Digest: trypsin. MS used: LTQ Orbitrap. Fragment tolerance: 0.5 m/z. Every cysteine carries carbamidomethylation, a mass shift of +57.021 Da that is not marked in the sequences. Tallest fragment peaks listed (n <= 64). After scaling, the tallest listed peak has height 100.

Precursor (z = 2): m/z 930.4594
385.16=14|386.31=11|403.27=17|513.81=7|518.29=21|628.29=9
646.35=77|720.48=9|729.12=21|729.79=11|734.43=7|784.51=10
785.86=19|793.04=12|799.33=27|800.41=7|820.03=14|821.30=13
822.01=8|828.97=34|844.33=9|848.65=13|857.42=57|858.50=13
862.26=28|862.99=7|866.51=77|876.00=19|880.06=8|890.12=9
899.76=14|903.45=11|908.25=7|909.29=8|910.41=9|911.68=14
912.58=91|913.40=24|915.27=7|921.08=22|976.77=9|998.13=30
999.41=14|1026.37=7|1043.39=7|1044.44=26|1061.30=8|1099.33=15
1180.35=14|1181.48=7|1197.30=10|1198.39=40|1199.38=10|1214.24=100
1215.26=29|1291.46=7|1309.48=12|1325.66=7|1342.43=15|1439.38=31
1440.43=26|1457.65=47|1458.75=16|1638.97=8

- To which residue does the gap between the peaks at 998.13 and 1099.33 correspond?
  The peaks are 101.20 apart, matching threonine (T) with residue mass 101.05.

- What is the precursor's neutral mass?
  1858.904 Da, obtained as 2 × (m/z − 1.00728).

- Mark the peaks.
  {"385.16": "b4-H2O or y4-H2O", "403.27": "y4 or b4", "518.29": "y5", "628.29": "y6-H2O", "646.35": "y6", "720.48": "y13-H2O++ or b13-H2O++", "785.86": "y14++", "799.33": "b7", "800.41": "b7 M+1", "821.30": "y15++", "828.97": "b15++", "844.33": "y8-H2O", "857.42": "b16++ or y16++", "862.26": "y8", "909.29": "b8-H2O", "910.41": "b8-NH3", "915.27": "y9-H2O", "998.13": "b9", "1043.39": "y10-H2O", "1044.44": "y10-NH3", "1061.30": "y10", "1099.33": "b10", "1198.39": "y11", "1199.38": "y11 M+1", "1214.24": "b11", "1215.26": "b11 M+1", "1309.48": "y12-NH3", "1325.66": "b12-NH3", "1342.43": "b12", "1457.65": "y13", "1458.75": "y13 M+1"}

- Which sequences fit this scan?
  1. FAALMQHQATDKDQAGK 99%

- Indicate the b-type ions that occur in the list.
  b7, b9, b10, b11, b12 and b15.

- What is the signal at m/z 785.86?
  m/z 785.86 is identified as y14++, representing the last 14 residues (LMQHQATDKDQAGK), charge 2+.

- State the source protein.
  Lariat debranching enzyme (Dbr1, Q923B1), residues 231 to 247.